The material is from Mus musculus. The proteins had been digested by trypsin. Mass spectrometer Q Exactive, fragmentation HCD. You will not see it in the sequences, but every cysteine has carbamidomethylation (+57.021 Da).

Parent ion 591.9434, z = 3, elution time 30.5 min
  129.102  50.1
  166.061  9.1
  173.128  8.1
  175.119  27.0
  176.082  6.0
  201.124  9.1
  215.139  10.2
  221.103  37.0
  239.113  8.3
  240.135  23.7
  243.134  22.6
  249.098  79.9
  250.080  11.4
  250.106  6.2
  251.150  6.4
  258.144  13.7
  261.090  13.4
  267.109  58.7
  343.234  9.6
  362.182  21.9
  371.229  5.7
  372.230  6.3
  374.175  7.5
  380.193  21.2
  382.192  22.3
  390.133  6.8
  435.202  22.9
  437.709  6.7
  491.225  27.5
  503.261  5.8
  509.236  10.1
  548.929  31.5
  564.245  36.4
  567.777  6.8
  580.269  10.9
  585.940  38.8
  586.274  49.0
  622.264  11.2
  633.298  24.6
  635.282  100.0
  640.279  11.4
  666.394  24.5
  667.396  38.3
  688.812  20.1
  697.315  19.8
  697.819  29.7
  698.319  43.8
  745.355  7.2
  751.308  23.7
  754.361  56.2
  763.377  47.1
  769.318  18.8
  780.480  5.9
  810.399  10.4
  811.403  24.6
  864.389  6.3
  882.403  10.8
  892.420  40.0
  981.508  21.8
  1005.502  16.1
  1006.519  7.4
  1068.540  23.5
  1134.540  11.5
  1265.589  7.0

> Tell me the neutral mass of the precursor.
It comes to 1772.808 Da, via (m/z − 1.00728) × 3.

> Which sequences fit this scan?
EHLEMELEKAEMER
Probability: 0.99
Competing matches: nothing close

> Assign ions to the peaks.
mz,ion
175.119,y1
215.139,int. LE-CO
239.113,a2
243.134,int. LE
249.098,b2-H2O
251.150,int. HL
261.090,int. EM
267.109,b2
362.182,b3-H2O
374.175,int. LEM
380.193,b3
382.192,y6++
390.133,int. EME
435.202,y3
437.709,y7-H2O++
491.225,b4-H2O
503.261,y8++
509.236,b4
548.929,y13+++
564.245,y4
567.777,y9++
585.940,p-H2O+++
586.274,p-NH3+++
622.264,b5-H2O
633.298,y10++
635.282,y5
640.279,b5
688.812,y11-H2O++
697.819,y11++
698.319,y11++ iso1
751.308,b6-H2O
754.361,y12++
763.377,y6
769.318,b6
864.389,b7-H2O
882.403,b7
892.420,y7
1005.502,y8
1134.540,y9
1265.589,y10
Apparently also in the isolation window: ISGLIYEETR (2+, m/z 590.82): b2 201.124, b3 258.144, b4 371.229, y5 697.315, y6 810.399